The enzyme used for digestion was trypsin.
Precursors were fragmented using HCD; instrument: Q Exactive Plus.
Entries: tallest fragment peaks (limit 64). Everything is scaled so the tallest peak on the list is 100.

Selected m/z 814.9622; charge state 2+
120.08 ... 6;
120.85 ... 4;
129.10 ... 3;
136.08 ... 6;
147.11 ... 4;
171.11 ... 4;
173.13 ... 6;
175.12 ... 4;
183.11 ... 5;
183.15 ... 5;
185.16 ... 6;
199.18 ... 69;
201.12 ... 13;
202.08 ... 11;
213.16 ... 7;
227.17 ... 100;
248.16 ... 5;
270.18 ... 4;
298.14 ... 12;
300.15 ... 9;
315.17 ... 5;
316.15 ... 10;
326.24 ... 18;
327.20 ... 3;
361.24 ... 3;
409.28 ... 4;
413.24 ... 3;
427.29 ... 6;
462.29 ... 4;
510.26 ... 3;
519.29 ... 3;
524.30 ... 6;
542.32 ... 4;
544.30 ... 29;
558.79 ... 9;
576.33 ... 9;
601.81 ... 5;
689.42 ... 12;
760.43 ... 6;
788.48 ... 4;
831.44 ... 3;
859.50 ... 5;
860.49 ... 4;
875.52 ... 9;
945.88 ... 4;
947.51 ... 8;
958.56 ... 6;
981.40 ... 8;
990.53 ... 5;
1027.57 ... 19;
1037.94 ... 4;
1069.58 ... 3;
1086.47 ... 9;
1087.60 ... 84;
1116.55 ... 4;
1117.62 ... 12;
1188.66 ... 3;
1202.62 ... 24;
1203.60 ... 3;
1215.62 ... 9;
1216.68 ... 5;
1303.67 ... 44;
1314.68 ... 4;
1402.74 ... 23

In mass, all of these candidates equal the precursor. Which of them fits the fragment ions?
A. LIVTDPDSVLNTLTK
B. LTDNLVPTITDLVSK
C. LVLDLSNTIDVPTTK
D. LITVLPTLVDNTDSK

A, LIVTDPDSVLNTLTK. Counting the matched b and y ions gives 19 for A, 1 for B, 6 for C and 6 for D.

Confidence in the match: near certain
Marked peaks: b2 227.17, y10 1087.60, a2 199.18, y12 1303.67, y10++ 544.30, y11 1202.62, y13 1402.74, b3 326.24, internal VT 201.12, internal VTD-H2O 298.14, y6 689.42, internal VTD 316.15, y5 576.33, y8 875.52, internal IV 213.16, b5-H2O 524.30, internal IV-CO 185.16, b4 427.29, internal VT-CO 173.13, internal VT-H2O 183.11, y11++ 601.81, y2 248.16, y9 990.53, y4 462.29, b5 542.32, y1 147.11, y7 788.48, b4-H2O 409.28, y1-H2O 129.10, internal VLN 327.20, y3 361.24